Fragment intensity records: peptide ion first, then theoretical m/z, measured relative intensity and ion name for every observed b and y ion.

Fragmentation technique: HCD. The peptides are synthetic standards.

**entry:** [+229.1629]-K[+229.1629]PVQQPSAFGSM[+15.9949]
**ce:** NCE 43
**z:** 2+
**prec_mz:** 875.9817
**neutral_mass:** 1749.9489
|mass/charge|Height|Ion|
|---:|---:|---:|
|166.05|0.45|y1|
|253.09|0.25|y2|
|310.11|0.10|y3|
|457.18|0.05|y4|
|568.86|0.06|b6 2+|
|587.43|1.00|b1|
|612.38|0.24|b7 2+|
|647.90|0.04|b8 2+|
|684.48|0.06|b2|
|712.30|0.02|y7|
|721.43|0.01|b9 2+|
|783.55|0.14|b3|
|911.61|0.21|b4|
|1039.67|0.11|b5|
|1223.75|0.02|b7|

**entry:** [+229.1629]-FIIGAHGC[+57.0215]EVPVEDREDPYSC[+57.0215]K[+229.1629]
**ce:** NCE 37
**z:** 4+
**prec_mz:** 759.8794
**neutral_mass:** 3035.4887
|mass/charge|Height|Ion|
|---:|---:|---:|
|376.28|0.22|y1|
|377.24|0.14|b1|
|434.77|0.31|b6 2+|
|442.23|0.02|y5 2+|
|463.28|0.31|b7 2+|
|490.32|0.22|b2|
|536.31|0.10|y2|
|543.29|0.34|b8 2+|
|603.41|0.15|b3|
|607.81|0.70|b9 2+|
|623.34|0.18|y3|
|642.32|0.19|y8 2+|
|657.35|0.25|b10 2+|
|660.43|0.52|b4|
|699.83|0.15|y9 2+|
|705.87|0.01|b11 2+|
|718.69|0.15|b17 3+|
|731.47|0.98|b5|
|755.41|0.04|b12 2+|
|764.35|0.04|y10 2+|
|769.35|0.07|y17 3+|
|786.40|0.06|y4|
|812.04|0.01|y19 3+|
|813.89|0.06|y11 2+|
|862.41|0.97|y12 2+|
|868.52|0.08|b6|
|877.44|0.02|b14 2+|
|883.45|1.00|y5|
|911.95|0.19|y13 2+|
|925.55|0.03|b7|
|976.47|0.11|y14 2+|
|998.48|0.05|y6|
|1056.48|0.12|y15 2+|
|1077.53|0.04|b17 2+|
|1084.99|0.28|y16 2+|
|1127.52|0.03|y7|
|1153.52|0.01|y17 2+|
|1217.55|0.01|y19 2+|
|1313.69|0.02|b10|
|1723.82|0.02|y12|

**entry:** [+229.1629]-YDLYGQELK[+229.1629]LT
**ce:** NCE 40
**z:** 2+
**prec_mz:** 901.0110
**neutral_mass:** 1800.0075
|mass/charge|Height|Ion|
|---:|---:|---:|
|393.23|0.16|b1|
|508.26|1.00|b2|
|590.41|0.14|y3|
|621.34|0.29|b3|
|703.49|0.10|y4|
|784.41|0.21|b4|
|784.94|0.14|b9 2+|
|832.53|0.05|y5|
|841.43|0.13|b5|
|969.49|0.19|b6|
|1017.61|0.10|y7|
|1098.53|0.28|b7|
|1180.68|0.06|y8|
|1211.61|0.14|b8|
|1293.76|0.04|y9|

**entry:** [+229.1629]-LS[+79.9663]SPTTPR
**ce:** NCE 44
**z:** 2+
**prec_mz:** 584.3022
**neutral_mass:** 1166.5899
|mass/charge|Height|Ion|
|---:|---:|---:|
|175.12|0.70|y1|
|272.17|1.00|y2|
|343.25|0.77|b1|
|373.22|0.15|y3|
|474.27|0.05|y4|
|571.32|0.38|y5|
|597.28|0.07|b3|
|658.35|0.30|y6|

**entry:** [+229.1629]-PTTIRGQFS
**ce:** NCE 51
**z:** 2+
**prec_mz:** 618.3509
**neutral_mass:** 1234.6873
|mass/charge|Height|Ion|
|---:|---:|---:|
|106.05|0.08|y1|
|253.12|0.11|y2|
|327.22|0.07|b1|
|399.76|0.04|b5 2+|
|428.27|0.54|b2|
|529.32|1.00|b3|
|594.30|0.09|y5|
|642.40|0.18|b4|
|707.38|0.07|y6|
|808.43|0.05|y7|
|855.52|0.09|b6|
|909.48|0.05|y8|

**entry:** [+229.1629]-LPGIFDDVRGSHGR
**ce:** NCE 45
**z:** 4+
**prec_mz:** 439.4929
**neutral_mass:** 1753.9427
|mass/charge|Height|Ion|
|---:|---:|---:|
|175.12|0.21|y1|
|185.10|0.03|y3 2+|
|232.14|0.11|y2|
|257.13|0.01|y5 2+|
|335.18|0.04|y6 2+|
|343.25|1.00|b1|
|369.20|0.05|y3|
|384.71|0.51|y7 2+|
|440.31|0.18|b2|
|442.23|0.08|y8 2+|
|456.23|0.05|y4|
|497.33|0.89|b3|
|499.74|0.05|y9 2+|
|513.25|0.28|y5|
|573.28|0.05|y10 2+|
|610.41|0.05|b4|

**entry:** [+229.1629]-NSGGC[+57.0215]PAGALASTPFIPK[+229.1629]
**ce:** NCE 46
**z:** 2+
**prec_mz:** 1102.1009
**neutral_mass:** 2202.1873
|mass/charge|Height|Ion|
|---:|---:|---:|
|344.21|0.34|b1|
|376.28|0.32|y1|
|431.25|0.17|b2|
|473.33|1.00|y2|
|488.27|0.16|b3|
|545.29|0.25|b4|
|586.41|0.03|y3|
|705.32|0.64|b5|
|802.37|0.04|b6|
|830.53|0.02|y5|
|873.41|0.12|b7|
|930.43|0.23|b8|
|1001.47|0.21|b9|
|1114.55|0.06|b10|
|1185.59|0.02|b11|
|1272.62|0.01|b12|

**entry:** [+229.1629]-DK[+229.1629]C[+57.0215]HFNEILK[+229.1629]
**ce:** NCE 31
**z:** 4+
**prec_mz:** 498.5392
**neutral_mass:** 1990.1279
|mass/charge|Height|Ion|
|---:|---:|---:|
|245.18|0.03|y2 2+|
|301.73|0.03|y3 2+|
|333.85|0.11|b4 3+|
|376.28|0.54|y1|
|382.88|0.08|b5 3+|
|420.89|0.43|b6 3+|
|431.75|0.08|b3 2+|
|463.90|0.82|b7 3+|
|489.36|1.00|y2|
|500.28|0.60|b4 2+|
|501.60|0.08|b8 3+|
|573.81|0.17|b5 2+|
|602.44|0.23|y3|
|630.83|0.18|b6 2+|
|695.35|0.45|b7 2+|
|731.49|0.11|y4|
|751.89|0.08|b8 2+|
|845.53|0.09|y5|

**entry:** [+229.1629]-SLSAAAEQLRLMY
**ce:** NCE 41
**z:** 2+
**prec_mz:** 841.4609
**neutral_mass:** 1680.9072
|mass/charge|Height|Ion|
|---:|---:|---:|
|182.08|0.31|y1|
|313.12|0.07|y2|
|317.20|1.00|b1|
|430.29|0.38|b2|
|517.32|0.31|b3|
|582.31|0.11|y4|
|588.36|0.42|b4|
|628.86|0.22|b10 2+|
|659.39|0.70|b5|
|695.39|0.11|y5|
|730.43|0.49|b6|
|823.45|0.18|y6|
|859.47|0.38|b7|
|987.53|0.23|b8|
|1023.53|0.07|y8|
|1094.57|0.09|y9|
|1100.61|0.04|b9|
|1165.60|0.08|y10|
|1252.64|0.09|y11|
|1365.72|0.05|y12|

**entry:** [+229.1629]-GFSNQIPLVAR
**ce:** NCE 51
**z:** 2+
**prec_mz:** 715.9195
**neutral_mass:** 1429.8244
|mass/charge|Height|Ion|
|---:|---:|---:|
|175.12|0.98|y1|
|246.16|0.17|y2|
|287.19|0.65|b1|
|345.22|0.07|y3|
|434.26|0.77|b2|
|458.31|0.03|y4|
|521.29|0.58|b3|
|555.36|0.24|y5|
|635.34|1.00|b4|
|668.45|0.04|y6|
|763.39|0.68|b5|
|796.50|0.02|y7|
|876.48|0.08|b6|
|910.55|0.02|y8|
|997.58|0.01|y9|

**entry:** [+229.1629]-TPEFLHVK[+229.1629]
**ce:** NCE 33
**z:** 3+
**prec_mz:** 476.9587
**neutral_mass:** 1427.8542
|mass/charge|Height|Ion|
|---:|---:|---:|
|306.71|0.58|y3 2+|
|331.22|0.17|b1|
|363.25|0.04|y4 2+|
|376.28|0.77|y1|
|436.78|0.03|y5 2+|
|475.34|1.00|y2|
|477.77|0.15|b6 2+|
|527.30|0.02|b7 2+|
|549.83|0.06|y7 2+|
|557.31|0.44|b3|
|612.40|0.38|y3|
|704.38|0.55|b4|
|725.49|0.03|y4|
|817.47|0.43|b5|

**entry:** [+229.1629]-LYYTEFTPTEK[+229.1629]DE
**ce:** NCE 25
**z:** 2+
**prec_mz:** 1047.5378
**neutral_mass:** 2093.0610
|mass/charge|Height|Ion|
|---:|---:|---:|
|343.25|0.50|b1|
|506.32|0.39|b2|
|620.35|0.24|y3|
|669.38|0.29|b3|
|749.39|0.07|y4|
|770.43|0.21|b4|
|876.41|0.05|y12 2+|
|899.47|0.32|b5|
|916.50|0.21|b11 2+|
|947.49|0.71|y6|
|974.01|0.94|b12 2+|
|1048.54|1.00|y7|
|1147.59|0.42|b7|
|1195.60|0.20|y8|
|1324.65|0.10|y9|
|1425.69|0.09|y10|

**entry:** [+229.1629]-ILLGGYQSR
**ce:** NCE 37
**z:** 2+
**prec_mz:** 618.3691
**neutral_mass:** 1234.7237
|mass/charge|Height|Ion|
|---:|---:|---:|
|175.12|0.44|y1|
|262.15|0.09|y2|
|343.25|0.89|b1|
|390.21|0.04|y3|
|456.34|0.63|b2|
|553.27|0.03|y4|
|569.42|0.33|b3|
|610.29|0.05|y5|
|626.44|0.21|b4|
|667.32|0.50|y6|
|683.47|0.73|b5|
|780.40|0.50|y7|
|846.53|0.35|b6|
|893.48|1.00|y8|
|974.59|0.18|b7|